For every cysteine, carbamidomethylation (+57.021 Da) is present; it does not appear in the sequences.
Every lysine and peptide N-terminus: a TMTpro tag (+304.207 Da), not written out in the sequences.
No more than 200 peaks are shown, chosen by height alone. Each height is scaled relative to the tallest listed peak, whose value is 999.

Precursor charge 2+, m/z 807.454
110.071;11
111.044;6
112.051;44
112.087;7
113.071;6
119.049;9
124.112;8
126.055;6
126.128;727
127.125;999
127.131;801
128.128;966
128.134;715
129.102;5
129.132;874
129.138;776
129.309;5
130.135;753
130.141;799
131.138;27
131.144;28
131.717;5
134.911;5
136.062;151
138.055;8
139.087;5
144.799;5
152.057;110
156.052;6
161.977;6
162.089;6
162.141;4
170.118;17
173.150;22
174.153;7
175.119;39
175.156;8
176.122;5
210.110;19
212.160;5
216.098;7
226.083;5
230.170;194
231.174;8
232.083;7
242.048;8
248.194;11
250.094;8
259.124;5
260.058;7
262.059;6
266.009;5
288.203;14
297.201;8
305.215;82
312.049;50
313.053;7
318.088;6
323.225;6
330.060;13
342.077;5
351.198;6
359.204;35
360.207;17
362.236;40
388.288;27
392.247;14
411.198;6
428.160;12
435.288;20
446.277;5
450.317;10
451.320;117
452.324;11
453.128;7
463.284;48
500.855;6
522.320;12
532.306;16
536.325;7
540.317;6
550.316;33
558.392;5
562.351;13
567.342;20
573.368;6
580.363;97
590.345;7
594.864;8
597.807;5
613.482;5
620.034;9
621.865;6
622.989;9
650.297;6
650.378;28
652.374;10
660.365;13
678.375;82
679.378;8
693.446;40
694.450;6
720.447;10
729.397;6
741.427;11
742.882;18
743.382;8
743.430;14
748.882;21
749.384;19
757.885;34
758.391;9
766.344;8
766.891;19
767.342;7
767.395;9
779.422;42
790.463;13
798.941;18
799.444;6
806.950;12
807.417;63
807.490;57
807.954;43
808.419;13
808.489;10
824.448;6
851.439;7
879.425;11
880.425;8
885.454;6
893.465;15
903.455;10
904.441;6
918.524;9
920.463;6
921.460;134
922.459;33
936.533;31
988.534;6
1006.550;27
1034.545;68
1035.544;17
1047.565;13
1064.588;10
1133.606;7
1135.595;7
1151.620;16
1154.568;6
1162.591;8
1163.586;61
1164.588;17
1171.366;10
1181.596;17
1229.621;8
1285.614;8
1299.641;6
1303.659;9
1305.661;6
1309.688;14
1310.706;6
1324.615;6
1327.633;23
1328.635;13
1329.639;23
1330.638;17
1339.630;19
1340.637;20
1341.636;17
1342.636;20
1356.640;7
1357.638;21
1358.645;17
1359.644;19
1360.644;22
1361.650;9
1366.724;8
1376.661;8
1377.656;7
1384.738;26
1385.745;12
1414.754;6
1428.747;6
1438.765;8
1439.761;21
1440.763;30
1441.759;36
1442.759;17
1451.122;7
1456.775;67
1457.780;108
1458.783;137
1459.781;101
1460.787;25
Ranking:
#1 GTSQENIEK: 99%
Modifications: only the fixed ones
Elemental formula: C56[13C]14H118N14[15N]4O24
Calculated monoisotopic mass: 1612.8917 Da
Matched intensity: 77%
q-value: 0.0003
Species: Homo sapiens
Precursor neutral mass: 1612.893 Da
Stretches of unproven order: E5-N6
Peak annotations:
- y1, 451.320
- y2, 580.363
- y3, 693.446
- y5, 936.533
- y6, 1064.588
- y7, 1151.620
- b1, 362.236
- b2, 463.284
- b3, 550.316
- b4, 678.375
- b6, 921.460
- b7, 1034.545
- b8, 1163.586
- y2-H2O, 562.351
- y4-NH3, 790.463
- y5-H2O, 918.524
- y6-NH3, 1047.565
- y7-H2O, 1133.606
- b3-H2O, 532.306
- b4-H2O, 660.365
- b6-H2O, 903.455
- b6-NH3, 904.441
- a2, 435.288
- a3, 522.320
- a4, 650.378
- a6, 893.465
- a7, 1006.550
- a8, 1135.595
- parent-NH3(2+), 798.941
- intact tag, 305.215
- tag reporter, 126.128
- tag reporter, 127.125
- tag reporter, 127.131
- tag reporter, 128.128
- tag reporter, 128.134
- tag reporter, 129.132
- tag reporter, 129.138
- tag reporter, 130.135
- tag reporter, 130.141
- tag reporter, 131.138
- tag reporter, 131.144
- y1+i, 452.324
- b4+i, 679.378
- y3+i, 694.450
- parent-NH3(2+)+i, 799.444
- b6+i, 922.459
- b7+i, 1035.544
- b8+i, 1164.588

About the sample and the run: Organism of origin: Homo sapiens. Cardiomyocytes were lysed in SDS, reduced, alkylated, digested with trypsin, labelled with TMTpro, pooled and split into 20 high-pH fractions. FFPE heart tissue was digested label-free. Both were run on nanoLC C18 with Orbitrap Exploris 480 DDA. The digest was prepared with trypsin. Data were collected with HCD fragmentation on Orbitrap Exploris 480.